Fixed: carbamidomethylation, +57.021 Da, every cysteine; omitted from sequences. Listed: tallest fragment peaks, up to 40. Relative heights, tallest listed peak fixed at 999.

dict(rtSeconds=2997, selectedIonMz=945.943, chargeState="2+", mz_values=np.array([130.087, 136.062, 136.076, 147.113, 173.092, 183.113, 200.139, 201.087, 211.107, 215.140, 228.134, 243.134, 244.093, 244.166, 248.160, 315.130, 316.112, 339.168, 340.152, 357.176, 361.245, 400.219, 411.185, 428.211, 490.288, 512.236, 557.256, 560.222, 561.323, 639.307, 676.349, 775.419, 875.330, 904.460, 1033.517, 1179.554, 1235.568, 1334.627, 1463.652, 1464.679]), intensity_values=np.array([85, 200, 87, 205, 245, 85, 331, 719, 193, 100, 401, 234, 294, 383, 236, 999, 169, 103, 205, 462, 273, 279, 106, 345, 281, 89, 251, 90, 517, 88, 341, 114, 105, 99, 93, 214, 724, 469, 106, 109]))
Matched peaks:
y1-NH3 130.087
y1 147.113
a2 173.092
int NL-CO 200.139
b2 201.087
int LT 215.140
int NL 228.134
int LE 243.134
int EN 244.093
y2 248.160
b3 315.130
int DAE 316.112
int ENL-H2O 339.168
int ENL 357.176
y3 361.245
a4 400.219
b4-NH3 411.185
b4 428.211
y4 490.288
b5 557.256
y5 561.323
b6-NH3 639.307
y6 676.349
y7 775.419
y8 904.460
y9 1033.517
y11 1235.568
y12 1334.627
Candidate peptides: {"AENLEVSDEEVDAELTK": "99%"}
Chemical formula: C78H127N19O35 | Monoisotopic mass: 1889.8742 Da | Explained intensity: 82% | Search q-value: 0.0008 | Observed mass: 1889.871 Da

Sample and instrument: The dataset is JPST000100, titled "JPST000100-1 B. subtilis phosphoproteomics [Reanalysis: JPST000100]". The sample was prepared from Bacillus subtilis. Recorded for this sample: extract: phosphopeptide enrichment. The proteins underwent trypsin digestion. Acquired on TripleTOF 5600.